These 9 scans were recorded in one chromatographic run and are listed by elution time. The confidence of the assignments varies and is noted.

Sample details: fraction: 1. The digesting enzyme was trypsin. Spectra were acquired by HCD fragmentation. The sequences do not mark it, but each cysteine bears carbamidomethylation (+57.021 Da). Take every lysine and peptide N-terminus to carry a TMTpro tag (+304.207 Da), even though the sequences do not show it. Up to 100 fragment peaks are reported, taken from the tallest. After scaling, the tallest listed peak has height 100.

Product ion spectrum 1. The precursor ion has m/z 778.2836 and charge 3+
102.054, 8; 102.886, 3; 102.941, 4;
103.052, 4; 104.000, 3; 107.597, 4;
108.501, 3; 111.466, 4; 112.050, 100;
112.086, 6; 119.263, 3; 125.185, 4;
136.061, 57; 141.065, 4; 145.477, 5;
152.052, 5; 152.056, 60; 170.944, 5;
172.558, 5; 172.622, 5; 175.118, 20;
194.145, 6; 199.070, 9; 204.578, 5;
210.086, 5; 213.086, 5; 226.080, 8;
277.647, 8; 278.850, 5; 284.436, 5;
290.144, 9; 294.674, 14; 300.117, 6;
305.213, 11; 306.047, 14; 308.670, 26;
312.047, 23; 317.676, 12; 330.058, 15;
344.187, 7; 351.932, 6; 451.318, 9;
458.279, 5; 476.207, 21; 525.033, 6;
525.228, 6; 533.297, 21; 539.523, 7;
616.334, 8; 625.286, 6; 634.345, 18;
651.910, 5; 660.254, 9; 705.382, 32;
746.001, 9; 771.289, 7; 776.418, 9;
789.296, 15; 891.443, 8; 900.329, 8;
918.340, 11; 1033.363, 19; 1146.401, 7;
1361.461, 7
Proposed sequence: NNTAADT[+79.9663]EDEES[+79.9663]DGEDR at M+1
Chance of being right: 99%
Backbone bonds with an ion: 8 of 16
Fragment annotation: 705.382 = b4, 533.297 = b2, 476.207 = y4, 175.118 = y1, 1033.363 = y9-H3PO4, 634.345 = b3, 789.296 = y7-H3PO4, 918.340 = y8-H3PO4, 305.213 = cleaved tag, 776.418 = b5, 290.144 = y2, 660.254 = y6-H3PO4, 891.443 = b6, 102.054 = immonium E, 616.334 = b3-H2O, 112.086 = immonium R-NH3

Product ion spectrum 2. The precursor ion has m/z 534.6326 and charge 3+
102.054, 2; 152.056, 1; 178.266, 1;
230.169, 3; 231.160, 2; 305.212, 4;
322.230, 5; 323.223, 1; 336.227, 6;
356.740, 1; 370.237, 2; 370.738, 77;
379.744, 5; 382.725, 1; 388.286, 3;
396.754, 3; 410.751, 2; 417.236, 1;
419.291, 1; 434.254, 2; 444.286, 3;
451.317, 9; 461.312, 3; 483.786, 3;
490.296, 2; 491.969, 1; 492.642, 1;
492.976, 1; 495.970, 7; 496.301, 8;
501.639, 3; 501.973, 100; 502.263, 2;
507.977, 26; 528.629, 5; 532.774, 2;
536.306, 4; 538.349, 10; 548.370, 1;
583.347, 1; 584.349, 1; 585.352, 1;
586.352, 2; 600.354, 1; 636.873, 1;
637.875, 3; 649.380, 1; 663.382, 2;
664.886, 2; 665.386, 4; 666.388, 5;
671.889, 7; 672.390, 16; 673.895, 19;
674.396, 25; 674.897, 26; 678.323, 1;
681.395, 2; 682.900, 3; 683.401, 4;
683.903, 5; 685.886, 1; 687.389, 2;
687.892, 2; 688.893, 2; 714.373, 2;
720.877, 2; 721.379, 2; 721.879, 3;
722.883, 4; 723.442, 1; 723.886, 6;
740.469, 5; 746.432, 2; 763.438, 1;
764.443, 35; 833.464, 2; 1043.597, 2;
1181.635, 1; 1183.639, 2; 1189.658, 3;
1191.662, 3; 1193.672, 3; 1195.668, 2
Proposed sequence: not identified

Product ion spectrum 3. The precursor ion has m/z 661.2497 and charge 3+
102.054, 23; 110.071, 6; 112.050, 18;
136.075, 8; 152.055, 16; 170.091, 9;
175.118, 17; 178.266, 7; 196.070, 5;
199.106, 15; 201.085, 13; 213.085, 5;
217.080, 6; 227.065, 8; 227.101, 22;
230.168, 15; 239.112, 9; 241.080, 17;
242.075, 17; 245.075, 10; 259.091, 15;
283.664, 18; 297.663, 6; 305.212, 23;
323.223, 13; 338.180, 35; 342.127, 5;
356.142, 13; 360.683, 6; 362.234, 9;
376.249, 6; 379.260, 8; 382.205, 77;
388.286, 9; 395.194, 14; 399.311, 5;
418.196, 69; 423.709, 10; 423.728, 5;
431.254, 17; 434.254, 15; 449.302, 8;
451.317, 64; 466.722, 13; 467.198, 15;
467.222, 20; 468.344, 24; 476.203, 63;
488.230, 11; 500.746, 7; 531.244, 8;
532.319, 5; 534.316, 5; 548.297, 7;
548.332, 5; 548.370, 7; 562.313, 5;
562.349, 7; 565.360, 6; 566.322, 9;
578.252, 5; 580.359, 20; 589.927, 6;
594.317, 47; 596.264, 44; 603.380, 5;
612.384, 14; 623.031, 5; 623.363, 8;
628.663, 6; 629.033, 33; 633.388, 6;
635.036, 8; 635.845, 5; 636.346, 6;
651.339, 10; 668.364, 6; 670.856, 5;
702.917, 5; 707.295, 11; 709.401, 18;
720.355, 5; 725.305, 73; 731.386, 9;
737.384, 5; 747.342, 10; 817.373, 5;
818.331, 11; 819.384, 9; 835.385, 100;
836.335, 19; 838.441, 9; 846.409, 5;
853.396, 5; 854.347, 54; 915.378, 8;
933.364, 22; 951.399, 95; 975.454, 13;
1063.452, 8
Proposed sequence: GS[+79.9663]YGS[+79.9663]DPEEEEYR
Chance of being right: 99%
Backbone bonds with an ion: 8 of 12
Fragment annotation: 951.399 = y7, 725.305 = y5, 476.203 = y7(2+), 854.347 = y6, 594.317 = b3-H3PO4, 596.264 = y4, 338.180 = y2, 102.054 = immonium E, 305.212 = cleaved tag, 933.364 = b6-H3PO4, 467.222 = y3, 836.335 = y6-H2O, 175.118 = y1, 431.254 = b2-H3PO4, 467.198 = y7-H2O(2+), 356.142 = internal PEE, 707.295 = y5-H2O, 818.331 = b5-H3PO4, 651.339 = b4-H3PO4, 362.234 = b1, 136.075 = immonium Y, 578.252 = y4-H2O, 342.127 = internal DPE

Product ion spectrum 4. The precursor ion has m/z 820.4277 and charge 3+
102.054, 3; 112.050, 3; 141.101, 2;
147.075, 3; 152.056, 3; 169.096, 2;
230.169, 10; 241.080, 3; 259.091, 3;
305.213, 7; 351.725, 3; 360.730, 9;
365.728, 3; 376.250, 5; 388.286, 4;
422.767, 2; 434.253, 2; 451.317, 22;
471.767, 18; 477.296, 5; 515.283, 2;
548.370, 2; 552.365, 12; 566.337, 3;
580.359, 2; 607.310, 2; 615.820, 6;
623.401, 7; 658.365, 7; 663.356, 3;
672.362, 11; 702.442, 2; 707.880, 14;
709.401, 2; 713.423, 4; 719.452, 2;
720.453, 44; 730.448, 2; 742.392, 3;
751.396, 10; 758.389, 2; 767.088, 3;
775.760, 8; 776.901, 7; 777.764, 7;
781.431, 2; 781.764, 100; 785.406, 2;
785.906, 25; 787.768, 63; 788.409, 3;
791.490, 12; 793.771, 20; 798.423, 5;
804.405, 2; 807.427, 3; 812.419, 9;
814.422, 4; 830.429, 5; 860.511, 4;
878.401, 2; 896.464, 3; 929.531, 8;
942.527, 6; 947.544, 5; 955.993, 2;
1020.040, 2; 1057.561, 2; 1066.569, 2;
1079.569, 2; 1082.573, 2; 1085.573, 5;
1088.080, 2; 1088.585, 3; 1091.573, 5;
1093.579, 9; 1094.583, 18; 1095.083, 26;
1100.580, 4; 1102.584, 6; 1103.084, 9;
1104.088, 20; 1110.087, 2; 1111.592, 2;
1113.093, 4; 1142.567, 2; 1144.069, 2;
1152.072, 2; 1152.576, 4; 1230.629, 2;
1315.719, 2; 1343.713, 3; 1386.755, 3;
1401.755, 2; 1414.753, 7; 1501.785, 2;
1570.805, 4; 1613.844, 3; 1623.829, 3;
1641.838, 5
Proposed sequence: ATPRPDSNSLASS[+79.9663]APATK
Chance of being right: 98%
Backbone bonds with an ion: 14 of 17
Fragment annotation: 787.768 = precursor-H3PO4(3+), 720.453 = y4, 785.906 = b13-H3PO4(2+), 451.317 = y1, 471.767 = b6(2+), 707.880 = b11(2+), 552.365 = y2, 791.490 = y5, 672.362 = b10(2+), 751.396 = b12(2+), 360.730 = y4(2+), 1414.753 = b11, 305.213 = cleaved tag, 623.401 = y3, 942.527 = b6, 615.820 = b9(2+), 477.296 = b2, 947.544 = y7-H3PO4, 376.250 = b1, 1641.838 = b14-H3PO4, 860.511 = y6-H3PO4, 814.422 = precursor-H2O(3+), 1570.805 = b13-H3PO4, 713.423 = b4-NH3, 1386.755 = a11, 351.725 = y4-H2O(2+), 1343.713 = b10, 663.356 = b10-H2O(2+), 566.337 = y9-H3PO4(2+), 365.728 = b4(2+), 742.392 = b12-H2O(2+), 730.448 = b4, 1230.629 = b9, 1501.785 = b12, 1315.719 = a10, 169.096 = internal AP, 702.442 = y4-H2O, 607.310 = b9-NH3(2+), 515.283 = b7(2+), 955.993 = b17-H3PO4(2+), 141.101 = internal AP-CO

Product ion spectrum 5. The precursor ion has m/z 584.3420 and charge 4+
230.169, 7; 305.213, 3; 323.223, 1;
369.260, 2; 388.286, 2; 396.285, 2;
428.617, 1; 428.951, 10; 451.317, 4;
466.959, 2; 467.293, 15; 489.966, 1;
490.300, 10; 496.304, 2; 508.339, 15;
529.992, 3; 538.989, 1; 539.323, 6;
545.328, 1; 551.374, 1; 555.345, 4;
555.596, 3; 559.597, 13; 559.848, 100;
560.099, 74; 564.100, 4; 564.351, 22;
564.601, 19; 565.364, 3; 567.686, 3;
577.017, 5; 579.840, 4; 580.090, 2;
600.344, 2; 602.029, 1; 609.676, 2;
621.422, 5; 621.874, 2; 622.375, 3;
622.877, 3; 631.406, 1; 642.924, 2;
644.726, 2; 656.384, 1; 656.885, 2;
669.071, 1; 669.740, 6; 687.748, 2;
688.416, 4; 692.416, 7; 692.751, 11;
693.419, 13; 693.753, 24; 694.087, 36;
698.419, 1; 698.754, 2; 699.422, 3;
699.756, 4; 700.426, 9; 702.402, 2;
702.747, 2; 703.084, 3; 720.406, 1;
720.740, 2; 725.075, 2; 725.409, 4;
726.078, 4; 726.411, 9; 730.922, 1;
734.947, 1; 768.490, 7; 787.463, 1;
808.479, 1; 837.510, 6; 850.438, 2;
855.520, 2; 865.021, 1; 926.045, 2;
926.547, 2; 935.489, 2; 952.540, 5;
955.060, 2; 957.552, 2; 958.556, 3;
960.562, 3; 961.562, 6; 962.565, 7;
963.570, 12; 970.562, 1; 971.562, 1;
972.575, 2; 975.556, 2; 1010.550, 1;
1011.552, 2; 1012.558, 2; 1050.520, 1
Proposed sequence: KKDDS[+79.9663]FLGK
Chance of being right: 98%
Backbone bonds with an ion: 7 of 8
Fragment annotation: 559.848 = precursor-H3PO4(4+), 560.099 = precursor-H3PO4(4+) isotope, 467.293 = b4(3+), 508.339 = y2, 428.951 = b3(3+), 768.490 = y4, 837.510 = y5-H3PO4, 621.422 = y3, 952.540 = y6-H3PO4, 451.317 = y1, 579.840 = precursor-H2O(4+), 305.213 = cleaved tag, 609.676 = b7(3+), 935.489 = y5, 580.090 = precursor-NH3(4+), 369.260 = b1(2+), 642.924 = b3(2+), 865.021 = b7-H3PO4(2+), 734.947 = b5-H3PO4(2+), 808.479 = b6-H3PO4(2+), 1050.520 = y6

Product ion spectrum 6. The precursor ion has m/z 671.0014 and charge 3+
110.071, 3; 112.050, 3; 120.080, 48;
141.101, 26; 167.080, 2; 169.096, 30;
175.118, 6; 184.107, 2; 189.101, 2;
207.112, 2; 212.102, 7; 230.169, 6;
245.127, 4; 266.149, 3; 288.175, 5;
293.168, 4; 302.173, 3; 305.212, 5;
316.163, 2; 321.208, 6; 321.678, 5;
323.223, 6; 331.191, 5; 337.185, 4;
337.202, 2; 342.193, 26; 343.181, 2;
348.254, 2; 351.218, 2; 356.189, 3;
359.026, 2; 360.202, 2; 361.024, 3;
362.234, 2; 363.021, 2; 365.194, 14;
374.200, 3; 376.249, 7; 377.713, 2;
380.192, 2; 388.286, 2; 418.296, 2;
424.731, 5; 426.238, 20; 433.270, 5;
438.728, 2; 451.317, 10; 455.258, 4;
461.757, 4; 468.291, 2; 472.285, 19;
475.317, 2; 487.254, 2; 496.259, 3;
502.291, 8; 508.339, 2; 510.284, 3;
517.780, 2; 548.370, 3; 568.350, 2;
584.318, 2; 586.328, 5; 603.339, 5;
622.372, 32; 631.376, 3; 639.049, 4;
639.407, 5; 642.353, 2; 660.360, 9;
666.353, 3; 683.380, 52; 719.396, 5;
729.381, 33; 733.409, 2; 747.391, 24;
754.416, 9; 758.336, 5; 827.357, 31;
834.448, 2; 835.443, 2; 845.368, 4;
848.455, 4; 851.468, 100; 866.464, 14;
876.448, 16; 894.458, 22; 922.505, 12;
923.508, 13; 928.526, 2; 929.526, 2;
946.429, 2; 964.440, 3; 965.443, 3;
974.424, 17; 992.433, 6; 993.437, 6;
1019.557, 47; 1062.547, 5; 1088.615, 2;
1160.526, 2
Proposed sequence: AGS[+79.9663]TGSFPAPAPNPSLR
Chance of being right: 90%
Alternative assignments: AGST[+79.9663]GSFPAPAPNPSLR - 10%
Backbone bonds with an ion: 12 of 16
Fragment annotation for the first candidate: 851.468 = y8, 683.380 = y6, 120.080 = immonium F, 1019.557 = y10, 827.357 = b6-H2O, 169.096 = internal PA, 141.101 = internal PA-CO, 342.193 = y6(2+), 747.391 = b6-H3PO4, 894.458 = b7-H3PO4, 426.238 = y8(2+), 472.285 = y4, 974.424 = b7-H2O, 923.508 = y9 isotope, 922.505 = y9, 754.416 = y7, 660.360 = b5-H3PO4, 502.291 = b3-H3PO4, 212.102 = internal PN, 376.249 = b1, 175.118 = y1, 993.437 = b7 isotope, 992.433 = b7, 305.212 = cleaved tag, 1062.547 = b9-H3PO4, 758.336 = b5, 433.270 = b2, 603.339 = b4-H3PO4, 586.328 = y5, 337.185 = internal PAPA, 245.127 = internal FP, 845.368 = b6, 455.258 = y4-NH3, 461.757 = y9(2+), 965.443 = a7 isotope, 964.440 = a7, 666.353 = y6-NH3, 510.284 = y10(2+), 266.149 = internal PAP, 316.163 = internal FPA, 1160.526 = b9, 184.107 = internal PN-CO, 834.448 = y8-NH3, 380.192 = internal PAPN, 377.713 = y7(2+), 348.254 = a1

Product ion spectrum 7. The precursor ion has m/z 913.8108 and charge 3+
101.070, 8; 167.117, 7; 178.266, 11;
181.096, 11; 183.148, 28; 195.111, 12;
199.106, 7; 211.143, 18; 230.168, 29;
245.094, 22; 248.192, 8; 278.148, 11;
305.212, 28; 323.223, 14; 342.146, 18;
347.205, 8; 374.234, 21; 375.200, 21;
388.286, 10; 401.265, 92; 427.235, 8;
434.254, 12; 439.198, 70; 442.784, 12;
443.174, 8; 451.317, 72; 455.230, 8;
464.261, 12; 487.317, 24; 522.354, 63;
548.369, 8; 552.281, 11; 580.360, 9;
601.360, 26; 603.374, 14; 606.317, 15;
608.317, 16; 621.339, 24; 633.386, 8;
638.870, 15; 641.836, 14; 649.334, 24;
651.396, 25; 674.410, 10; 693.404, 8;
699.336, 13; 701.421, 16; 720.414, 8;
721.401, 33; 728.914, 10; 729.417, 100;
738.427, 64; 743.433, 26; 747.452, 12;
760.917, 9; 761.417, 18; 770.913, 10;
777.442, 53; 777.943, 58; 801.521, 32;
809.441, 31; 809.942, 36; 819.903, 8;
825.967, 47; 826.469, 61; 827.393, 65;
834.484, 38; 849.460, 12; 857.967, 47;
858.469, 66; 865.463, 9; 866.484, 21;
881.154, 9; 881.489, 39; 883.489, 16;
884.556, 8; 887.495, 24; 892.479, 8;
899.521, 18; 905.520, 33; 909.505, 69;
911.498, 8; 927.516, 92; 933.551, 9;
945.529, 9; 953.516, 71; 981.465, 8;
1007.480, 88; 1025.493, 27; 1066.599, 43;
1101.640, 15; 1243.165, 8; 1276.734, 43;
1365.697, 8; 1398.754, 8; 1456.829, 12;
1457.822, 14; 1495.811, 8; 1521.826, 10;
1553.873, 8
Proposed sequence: S[+79.9663]LNQPTPPPM[+15.9949]PILSQSEAK
Chance of being right: 98%
Backbone bonds with an ion: 13 of 18
Fragment annotation: 729.417 = b4-H3PO4, 927.516 = b6-H3PO4, 1007.480 = b6-H2O, 451.317 = y1, 953.516 = y6, 439.198 = internal PPPM[+15.9949], 858.469 = y13(2+) isotope, 827.393 = b4, 738.427 = y4, 522.354 = y2, 826.469 = b5-H3PO4, 777.943 = y12-CH4SO(2+) isotope, 777.442 = y12-CH4SO(2+), 825.967 = y13-CH4SO(2+), 857.967 = y13(2+), 1066.599 = y7, 1276.734 = y9, 809.942 = y12(2+) isotope, 721.401 = y4-NH3, 809.441 = y12(2+), 305.212 = cleaved tag, 183.148 = internal PI-CO, 1025.493 = b6, 601.360 = b3-H3PO4, 651.396 = y3, 487.317 = b2-H3PO4, 649.334 = internal PPPM[+15.9949]PI, 245.094 = internal PM[+15.9949], 866.484 = y5, 342.146 = internal PPM[+15.9949], 211.143 = internal PI, 638.870 = y9(2+), 1457.822 = y11-CH4SO isotope, 699.336 = b3, 195.111 = internal PP, 849.460 = y5-NH3, 1456.829 = y11-CH4SO, 181.096 = internal PT-H2O, 552.281 = internal PPM[+15.9949]PI, 728.914 = y11-CH4SO(2+), 760.917 = y11(2+), 881.154 = precursor-H3PO4(3+), 633.386 = y3-H2O, 720.414 = y4-H2O, 1553.873 = y12-CH4SO, 455.230 = internal PM[+15.9949]PI, 892.479 = precursor-CH4SO(3+), 101.070 = immonium Q, 1365.697 = b10-H3PO4, 199.106 = internal PT, 167.117 = internal PP-CO

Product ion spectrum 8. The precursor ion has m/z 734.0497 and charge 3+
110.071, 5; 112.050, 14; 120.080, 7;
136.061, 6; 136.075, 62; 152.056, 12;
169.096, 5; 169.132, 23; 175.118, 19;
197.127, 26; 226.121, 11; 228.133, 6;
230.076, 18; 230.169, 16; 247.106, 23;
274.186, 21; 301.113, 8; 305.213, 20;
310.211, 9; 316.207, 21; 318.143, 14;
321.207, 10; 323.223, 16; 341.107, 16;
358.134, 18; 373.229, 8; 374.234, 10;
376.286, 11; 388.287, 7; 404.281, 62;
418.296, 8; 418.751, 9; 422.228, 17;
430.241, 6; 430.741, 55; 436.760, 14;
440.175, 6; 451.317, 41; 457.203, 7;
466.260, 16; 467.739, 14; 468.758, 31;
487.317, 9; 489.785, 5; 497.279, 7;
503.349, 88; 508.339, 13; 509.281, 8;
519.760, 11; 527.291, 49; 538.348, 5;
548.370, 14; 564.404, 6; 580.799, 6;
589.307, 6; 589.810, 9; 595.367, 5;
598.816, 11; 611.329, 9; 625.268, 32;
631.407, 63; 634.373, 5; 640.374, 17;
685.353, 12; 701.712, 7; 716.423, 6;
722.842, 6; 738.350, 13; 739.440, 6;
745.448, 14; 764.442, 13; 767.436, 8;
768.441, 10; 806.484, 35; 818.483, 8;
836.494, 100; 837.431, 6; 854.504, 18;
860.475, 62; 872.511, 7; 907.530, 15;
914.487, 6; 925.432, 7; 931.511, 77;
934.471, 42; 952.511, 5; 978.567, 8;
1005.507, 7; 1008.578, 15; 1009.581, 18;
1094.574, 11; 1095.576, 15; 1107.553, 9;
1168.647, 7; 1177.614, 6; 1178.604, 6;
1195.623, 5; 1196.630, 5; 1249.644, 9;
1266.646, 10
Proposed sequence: VVQNDAYTAPVLPSS[+79.9663]VR
Chance of being right: 70%
Alternative assignments: VVQNDAYTAPVLPS[+79.9663]SVR - 30%
Fragment annotation for the first candidate: 836.494 = y8-H3PO4, 503.349 = b2, 931.511 = b6, 631.407 = b3, 860.475 = b5, 136.075 = immonium Y, 404.281 = b1, 527.291 = y5-H3PO4, 934.471 = y8, 625.268 = y5, 197.127 = internal PV, 169.132 = internal PV-CO, 274.186 = y2, 305.213 = cleaved tag, 175.118 = y1, 358.134 = internal QND, 230.076 = internal ND, 1009.581 = y10-H3PO4 isotope, 640.374 = y6-H3PO4, 907.530 = y9-H3PO4, 1008.578 = y10-H3PO4, 1095.576 = b7 isotope, 467.739 = y8(2+), 745.448 = b4, 738.350 = y6, 1094.574 = b7, 376.286 = a1, 418.751 = y8-H3PO4(2+), 310.211 = internal PVL, 301.113 = internal NDA, 457.203 = internal VQND, 1005.507 = y9, 914.487 = b6-NH3, 1178.604 = b8-NH3, 430.241 = y4-H3PO4, 228.133 = internal VQ, 1177.614 = b8-H2O, 739.440 = y7-H3PO4, 1196.630 = b8 isotope, 169.096 = internal AP, 1195.623 = b8

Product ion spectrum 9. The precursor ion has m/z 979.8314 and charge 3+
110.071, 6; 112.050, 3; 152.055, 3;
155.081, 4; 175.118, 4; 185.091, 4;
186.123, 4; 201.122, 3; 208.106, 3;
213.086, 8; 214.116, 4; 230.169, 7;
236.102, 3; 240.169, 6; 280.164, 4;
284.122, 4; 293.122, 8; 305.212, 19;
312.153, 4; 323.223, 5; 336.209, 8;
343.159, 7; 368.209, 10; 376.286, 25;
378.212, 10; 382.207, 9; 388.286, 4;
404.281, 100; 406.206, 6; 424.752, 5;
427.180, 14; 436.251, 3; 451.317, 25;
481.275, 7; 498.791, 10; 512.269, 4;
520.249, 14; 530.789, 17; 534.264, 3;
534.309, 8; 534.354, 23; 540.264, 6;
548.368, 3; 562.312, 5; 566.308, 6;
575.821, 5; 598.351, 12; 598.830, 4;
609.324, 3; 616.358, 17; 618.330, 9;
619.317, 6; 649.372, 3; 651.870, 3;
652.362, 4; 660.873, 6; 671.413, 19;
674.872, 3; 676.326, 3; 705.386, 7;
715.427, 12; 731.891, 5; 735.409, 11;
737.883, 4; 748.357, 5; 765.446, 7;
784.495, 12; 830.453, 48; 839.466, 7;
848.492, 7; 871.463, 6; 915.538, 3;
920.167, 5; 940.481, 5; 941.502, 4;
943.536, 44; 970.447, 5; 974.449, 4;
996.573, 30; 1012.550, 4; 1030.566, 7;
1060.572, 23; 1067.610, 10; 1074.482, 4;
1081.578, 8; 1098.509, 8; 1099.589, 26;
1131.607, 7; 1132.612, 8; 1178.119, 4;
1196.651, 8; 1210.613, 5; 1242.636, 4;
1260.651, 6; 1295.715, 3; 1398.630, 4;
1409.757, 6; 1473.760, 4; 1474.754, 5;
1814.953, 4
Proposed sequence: VPDVDISS[+79.9663]PGINVEAPDIHM[+15.9949]K
Chance of being right: 98%
Backbone bonds with an ion: 14 of 20
Fragment annotation: 404.281 = b1, 830.453 = b5, 943.536 = b6, 996.573 = y6-CH4SO, 1099.589 = b8-H3PO4, 451.317 = y1, 376.286 = a1, 534.354 = y2-CH4SO, 1060.572 = y6, 671.413 = y3-CH4SO, 305.212 = cleaved tag, 616.358 = b3, 530.789 = y6(2+), 427.180 = internal PDVD, 784.495 = y4-CH4SO, 715.427 = b4, 598.351 = y2, 735.409 = y3, 1067.610 = y7-CH4SO, 498.791 = y6-CH4SO(2+), 368.209 = y3(2+), 382.207 = internal PGIN, 213.086 = internal PD, 336.209 = y3-CH4SO(2+), 1132.612 = y7 isotope, 534.309 = y7-CH4SO(2+), 1196.651 = b9-H3PO4, 1030.566 = b7, 848.492 = y4, 481.275 = internal PGINV, 1131.607 = y7, 343.159 = internal NVE, 1260.651 = y8, 566.308 = y7(2+), 1409.757 = y10-CH4SO, 110.071 = immonium H, 540.264 = internal PDVDI, 1474.754 = y10 isotope, 424.752 = y4(2+), 284.122 = internal APD, 312.153 = internal PDV, 1473.760 = y10, 186.123 = internal NV-CO, 1012.550 = b7-H2O, 185.091 = internal PD-CO, 214.116 = internal NV, 1242.636 = y8-H2O, 155.081 = internal PG, 201.122 = internal IS, 1295.715 = y9-CH4SO, 915.538 = a6